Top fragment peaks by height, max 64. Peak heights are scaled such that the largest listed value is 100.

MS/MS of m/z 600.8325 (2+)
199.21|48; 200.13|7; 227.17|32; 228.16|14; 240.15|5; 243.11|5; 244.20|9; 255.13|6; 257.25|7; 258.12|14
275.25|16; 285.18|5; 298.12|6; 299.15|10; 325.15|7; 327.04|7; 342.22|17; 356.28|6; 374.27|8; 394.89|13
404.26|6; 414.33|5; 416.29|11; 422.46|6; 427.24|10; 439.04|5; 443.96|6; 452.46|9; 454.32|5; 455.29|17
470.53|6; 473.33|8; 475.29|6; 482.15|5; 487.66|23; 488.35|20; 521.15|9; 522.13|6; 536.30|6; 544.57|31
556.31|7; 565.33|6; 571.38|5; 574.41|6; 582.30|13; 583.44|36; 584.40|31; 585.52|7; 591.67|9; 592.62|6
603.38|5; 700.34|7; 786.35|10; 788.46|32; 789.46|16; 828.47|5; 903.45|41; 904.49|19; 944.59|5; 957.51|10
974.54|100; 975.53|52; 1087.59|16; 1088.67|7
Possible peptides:
1) ILADGQQAEKK - 99%
Explained intensity: 58%
Bonds covered: 8 of 10
Observed mass: 1199.650 Da
Order not fixed by the main ion series: G5-Q6
Peak labels:
y2 275.25
y3 404.26
y4 475.29
y5 603.38
y7 788.46
y7^2 394.89
y8 903.45
y8^2 452.46
y9 974.54
y9^2 487.66
y10 1087.59
y10^2 544.57
b2 227.17
b3 298.12
y2-H2O 257.25
y2-NH3 258.12
y9-NH3 957.51
a2 199.21
p-H2O^2 591.67
y7 13C 789.46
y8 13C 904.49
y9 13C 975.53
y10 13C 1088.67

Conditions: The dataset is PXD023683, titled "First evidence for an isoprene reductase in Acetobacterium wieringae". Proteins were digested with trypsin. Instrument used: Orbitrap Fusion Lumos. Fragmentation used: HCD. Fragment m/z values are accurate only to about 0.5.